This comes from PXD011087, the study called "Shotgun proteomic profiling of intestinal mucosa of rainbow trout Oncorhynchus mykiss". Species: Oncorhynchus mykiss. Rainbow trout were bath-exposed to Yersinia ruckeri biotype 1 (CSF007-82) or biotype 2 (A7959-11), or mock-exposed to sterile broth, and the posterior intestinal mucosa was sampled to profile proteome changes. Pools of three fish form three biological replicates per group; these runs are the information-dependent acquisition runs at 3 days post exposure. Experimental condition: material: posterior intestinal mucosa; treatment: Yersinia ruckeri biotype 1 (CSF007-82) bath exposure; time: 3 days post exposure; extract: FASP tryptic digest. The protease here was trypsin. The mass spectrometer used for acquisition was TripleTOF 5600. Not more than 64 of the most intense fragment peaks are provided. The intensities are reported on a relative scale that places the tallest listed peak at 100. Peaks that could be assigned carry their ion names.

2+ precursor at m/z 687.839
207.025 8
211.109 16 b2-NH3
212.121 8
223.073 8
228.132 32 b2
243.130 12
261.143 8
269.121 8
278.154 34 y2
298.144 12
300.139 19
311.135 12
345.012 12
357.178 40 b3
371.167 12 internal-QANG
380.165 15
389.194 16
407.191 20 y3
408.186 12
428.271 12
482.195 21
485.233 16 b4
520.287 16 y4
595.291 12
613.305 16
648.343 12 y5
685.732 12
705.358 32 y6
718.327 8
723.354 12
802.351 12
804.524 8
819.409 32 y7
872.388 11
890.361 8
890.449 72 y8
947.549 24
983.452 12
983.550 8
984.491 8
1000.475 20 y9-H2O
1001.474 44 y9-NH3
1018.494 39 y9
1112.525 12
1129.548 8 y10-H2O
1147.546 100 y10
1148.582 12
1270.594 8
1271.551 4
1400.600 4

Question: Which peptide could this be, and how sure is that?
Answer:
  NLEQANGQLEMK	firm

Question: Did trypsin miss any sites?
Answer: Missed cleavages: none.

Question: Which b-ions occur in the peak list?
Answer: b2, b3 and b4.

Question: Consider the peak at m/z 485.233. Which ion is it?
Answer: m/z 485.233 represents b4, namely the first 4 residues (NLEQ), charge 1+.

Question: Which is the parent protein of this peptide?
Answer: IF rod domain-containing protein (A0A8C7QN49), residues 224 to 235.